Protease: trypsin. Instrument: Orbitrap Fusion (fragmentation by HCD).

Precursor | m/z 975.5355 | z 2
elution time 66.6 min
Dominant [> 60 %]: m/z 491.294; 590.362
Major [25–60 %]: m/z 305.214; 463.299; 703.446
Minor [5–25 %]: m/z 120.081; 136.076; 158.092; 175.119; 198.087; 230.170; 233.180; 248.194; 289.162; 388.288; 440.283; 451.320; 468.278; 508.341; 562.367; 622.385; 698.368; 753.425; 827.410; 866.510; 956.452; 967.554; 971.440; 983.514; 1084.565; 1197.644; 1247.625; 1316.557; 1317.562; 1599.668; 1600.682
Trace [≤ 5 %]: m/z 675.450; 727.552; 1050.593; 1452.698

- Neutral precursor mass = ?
  By the relation M = (m/z − 1.00728) × 2, M is 1949.056 Da.

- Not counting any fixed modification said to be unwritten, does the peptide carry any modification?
  Yes, list a TMTpro tag on the N-terminus and a TMTpro tag on K11.

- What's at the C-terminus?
  It is lysine (K).

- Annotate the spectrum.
  b1 491.294
b2 590.362
a1 463.299
b3 703.446
tag ion 305.214
y2 508.341
y3 622.385
y1 451.320
b4 866.510
y4 753.425
a2 562.367
y6 983.514
y7 1084.565
Imm-Y 136.076
y8 1247.625
b7 1197.644
b5 967.554
a3 675.450
b6-H2O 1050.593

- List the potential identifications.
  (+304.21)-WVIYTTEMNGK(+304.21) (99%)